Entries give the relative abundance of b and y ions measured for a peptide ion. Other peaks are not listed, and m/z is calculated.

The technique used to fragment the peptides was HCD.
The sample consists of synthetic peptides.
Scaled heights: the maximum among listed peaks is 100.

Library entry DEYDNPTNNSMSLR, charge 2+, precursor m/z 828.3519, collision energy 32
175.119 16 y1
245.077 42 b2
288.203 5 y2
375.235 14 y3
408.140 8 b3
506.276 7 y4
510.251 14 y9 2+
523.167 9 b4
593.308 12 y5
637.210 2 b5
707.350 18 y6
821.393 17 y7
922.441 17 y8
1019.494 100 y9
1133.537 20 y10
1248.564 16 y11
1411.627 4 y12

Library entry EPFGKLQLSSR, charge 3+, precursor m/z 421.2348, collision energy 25
175.095 1 y3 2+
175.119 2 y1
231.637 2 y4 2+
262.151 6 y2
349.183 41 y3
352.208 2 y6 2+
416.256 12 y7 2+
444.767 86 y8 2+
462.267 42 y4
518.301 100 y9 2+
566.827 2 y10 2+
590.326 16 y5
703.410 18 y6

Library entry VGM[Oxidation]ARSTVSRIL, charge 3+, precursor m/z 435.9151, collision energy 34
157.097 8 b2
466.288 3 y8 2+
488.319 16 y4
501.806 24 y9 2+
575.324 19 y10 2+
587.388 8 y5
603.835 100 y11 2+
688.435 5 y6
775.467 11 y7

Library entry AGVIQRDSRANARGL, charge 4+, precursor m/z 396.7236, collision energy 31
129.066 4 b2
132.102 3 y1
189.123 2 y2
415.225 13 y11 3+
416.262 1 y4
422.741 99 y8 2+
452.920 29 y12 3+
480.254 3 y9 2+
485.943 28 y13 3+
504.950 100 y14 3+
530.305 2 y5
558.305 1 y10 2+
601.342 4 y6

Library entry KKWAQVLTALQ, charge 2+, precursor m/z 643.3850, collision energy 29
147.076 100 y1
257.197 4 b2
260.160 44 y2
331.198 4 y3
427.766 3 b7 2+
432.245 7 y4
443.277 4 b3
478.290 4 b8 2+
513.808 28 b9 2+
514.314 19 b4
545.329 5 y5
570.350 22 b10 2+
642.372 7 b5
741.441 13 b6
854.525 15 b7
955.572 11 b8
1026.609 31 b9
1139.693 35 b10

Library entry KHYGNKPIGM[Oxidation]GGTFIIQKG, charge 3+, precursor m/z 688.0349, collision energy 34
204.134 100 y2
266.161 38 b2
332.193 21 y3
353.218 5 y6 2+
364.696 3 b6 2+
413.222 5 b7 2+
429.224 21 b3
445.277 15 y4
486.246 5 b4
558.361 3 y5
600.289 21 b5
679.338 26 b13 2+
728.384 18 b6
752.872 59 b14 2+
809.414 33 b15 2+
825.437 5 b7
865.956 8 b16 2+
898.972 8 y17 2+
920.520 8 y9
938.521 8 b8
967.501 5 y18 2+
1124.577 5 y11
1334.714 5 y13

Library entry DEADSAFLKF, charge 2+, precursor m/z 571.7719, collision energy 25
166.086 16 y1
245.077 100 b2
294.181 37 y2
316.114 18 b3
407.265 11 y3
431.141 9 b4
449.737 1 y8 2+
489.232 3 b9 2+
518.173 3 b5
554.334 12 y4
589.210 5 b6
625.371 9 y5
712.403 20 y6
736.278 9 b7
827.430 32 y7
849.362 10 b8
898.467 70 y8
977.457 4 b9

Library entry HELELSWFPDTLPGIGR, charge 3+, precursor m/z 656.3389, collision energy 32
175.119 4 y1
232.140 4 y2
250.153 9 y5 2+
267.109 6 b2
380.193 4 b3
402.246 5 y4
448.219 1 b7 2+
463.259 34 y9 2+
499.299 89 y5
509.235 11 b4
536.793 8 y10 2+
612.383 9 y6
622.320 16 b5
709.352 23 b6
713.430 28 y7
828.457 18 y8
868.438 3 b15 2+
895.431 28 b7
925.510 100 y9
1042.499 19 b8
1072.579 4 y10